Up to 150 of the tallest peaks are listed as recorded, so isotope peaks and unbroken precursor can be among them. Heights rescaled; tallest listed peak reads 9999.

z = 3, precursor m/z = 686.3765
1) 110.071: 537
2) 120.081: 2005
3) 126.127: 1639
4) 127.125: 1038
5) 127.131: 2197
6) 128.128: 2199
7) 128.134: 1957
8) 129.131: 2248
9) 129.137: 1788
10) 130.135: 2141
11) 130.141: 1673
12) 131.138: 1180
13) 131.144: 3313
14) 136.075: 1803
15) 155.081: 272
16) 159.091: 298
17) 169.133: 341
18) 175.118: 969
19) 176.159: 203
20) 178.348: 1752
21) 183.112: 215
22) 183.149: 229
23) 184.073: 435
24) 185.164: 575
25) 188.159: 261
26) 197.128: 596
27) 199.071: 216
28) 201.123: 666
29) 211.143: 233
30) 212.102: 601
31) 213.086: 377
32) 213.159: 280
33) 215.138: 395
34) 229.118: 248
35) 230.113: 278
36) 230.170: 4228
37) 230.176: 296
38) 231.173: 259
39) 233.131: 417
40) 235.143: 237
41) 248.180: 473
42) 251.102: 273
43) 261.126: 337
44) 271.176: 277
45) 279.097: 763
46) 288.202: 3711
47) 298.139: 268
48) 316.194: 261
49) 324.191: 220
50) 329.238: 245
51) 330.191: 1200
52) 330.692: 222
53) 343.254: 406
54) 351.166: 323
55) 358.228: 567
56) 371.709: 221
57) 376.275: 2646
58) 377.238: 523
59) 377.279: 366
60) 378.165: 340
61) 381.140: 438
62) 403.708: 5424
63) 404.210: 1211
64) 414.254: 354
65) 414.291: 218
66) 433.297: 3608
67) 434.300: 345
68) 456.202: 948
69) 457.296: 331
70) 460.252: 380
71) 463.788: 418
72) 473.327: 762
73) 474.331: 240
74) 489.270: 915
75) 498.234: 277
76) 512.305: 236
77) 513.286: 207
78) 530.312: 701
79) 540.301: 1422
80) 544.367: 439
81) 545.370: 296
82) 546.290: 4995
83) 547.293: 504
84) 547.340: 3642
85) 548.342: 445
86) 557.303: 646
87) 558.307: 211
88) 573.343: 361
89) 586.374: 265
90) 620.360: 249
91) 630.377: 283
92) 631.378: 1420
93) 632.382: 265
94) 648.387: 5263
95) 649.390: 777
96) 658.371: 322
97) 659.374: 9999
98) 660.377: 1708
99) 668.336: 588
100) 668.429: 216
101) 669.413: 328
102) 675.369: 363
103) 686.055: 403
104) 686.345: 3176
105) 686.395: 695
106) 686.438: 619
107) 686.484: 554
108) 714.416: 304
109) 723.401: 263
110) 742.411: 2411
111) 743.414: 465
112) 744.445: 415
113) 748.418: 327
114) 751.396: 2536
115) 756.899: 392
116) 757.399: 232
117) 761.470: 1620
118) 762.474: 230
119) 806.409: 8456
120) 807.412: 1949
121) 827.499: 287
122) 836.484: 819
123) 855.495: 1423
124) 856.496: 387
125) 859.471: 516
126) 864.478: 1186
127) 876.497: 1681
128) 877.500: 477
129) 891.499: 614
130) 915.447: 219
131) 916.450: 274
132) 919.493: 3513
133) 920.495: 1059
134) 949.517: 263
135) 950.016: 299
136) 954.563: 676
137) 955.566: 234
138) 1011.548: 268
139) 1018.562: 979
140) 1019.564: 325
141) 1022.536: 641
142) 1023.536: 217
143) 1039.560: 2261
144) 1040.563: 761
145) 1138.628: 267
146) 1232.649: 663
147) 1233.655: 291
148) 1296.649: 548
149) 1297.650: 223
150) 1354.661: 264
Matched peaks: 376.275 is y1 +K(tmt), 433.297 is y2 +G, 547.340 is y3 +N, 648.387 is y4 +T, 761.470 is y5 +I, 876.497 is y6 +D, 1039.560 is y7 +Y, 1138.628 is y8 +V, 358.228 is b2 +(tmt)-GA, 489.270 is b3 +M, 546.290 is b4 +G, 659.374 is b5 +I, 806.409 is b6 +M(ox), 919.493 is b7 +L, 1018.562 is b8 +V, 1296.649 is b10 +YD, 530.312 is y3-NH3, 630.377 is y4-H2O, 744.445 is y5-NH3, 859.471 is y6-NH3, 1022.536 is y7-NH3, 742.411 is b6-CH4SO, 855.495 is b7-CH4SO, 954.563 is b8-CH4SO, 1232.649 is b10-CH4SO, 631.378 is a5, 891.499 is a7, 185.164 is int. LV-CO, 197.128 is int. IT-H2O, 201.123 is int. DI-CO, 213.159 is int. LV, 215.138 is int. IT, 229.118 is int. DI, 233.131 is int. IM(ox)-CO, 251.102 is int. YD-CO, 261.126 is int. IM(ox), 279.097 is int. YD, 378.165 is int. VYD, 136.075 is immonium Y, 230.170 is whole tag, 126.127 is tag reporter, 127.125 is tag reporter, 127.131 is tag reporter, 128.128 is tag reporter, 128.134 is tag reporter, 129.131 is tag reporter, 129.137 is tag reporter, 130.135 is tag reporter, 130.141 is tag reporter, 131.138 is tag reporter, 131.144 is tag reporter, 231.173 is whole tag isotope, 377.279 is y1 isotope, 434.300 is y2 isotope, 547.293 is b4 isotope, 548.342 is y3 isotope, 632.382 is a5 isotope, 649.390 is y4 isotope, 660.377 is b5 isotope, 743.414 is b6-CH4SO isotope, 762.474 is y5 isotope, 807.412 is b6 isotope, 856.496 is b7-CH4SO isotope, 877.500 is y6 isotope, 920.495 is b7 isotope, 955.566 is b8-CH4SO isotope, 1019.564 is b8 isotope, 1023.536 is y7-NH3 isotope, 1040.563 is y7 isotope, 1233.655 is b10-CH4SO isotope, 1297.650 is b10 isotope
Call: (tmt)-GAMGIM(ox)LVYDITNGK(tmt) 0.99
PTMs: a TMT 6/10/11-plex tag on the N-terminus, oxidation on M6 and a TMT 6/10/11-plex tag on K15
Chemical formula: C85[13C]8H155N19[15N]2O26S2
Monoisotopic mass: 2056.1103 Da
Cleavages seen: 13 of 14
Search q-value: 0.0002
Measured neutral mass: 2056.108 Da
Residues the ladder does not order: G1-A2

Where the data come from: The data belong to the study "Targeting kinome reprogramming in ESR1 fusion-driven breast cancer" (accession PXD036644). The study's record names Homo sapiens and Mus musculus. Sample conditions: material: patient-derived xenograft tumor; clinical group: ER-positive breast cancer; fraction: 04. The sample was digested using trypsin. Fragment spectra were generated by HCD and measured on LTQ Orbitrap.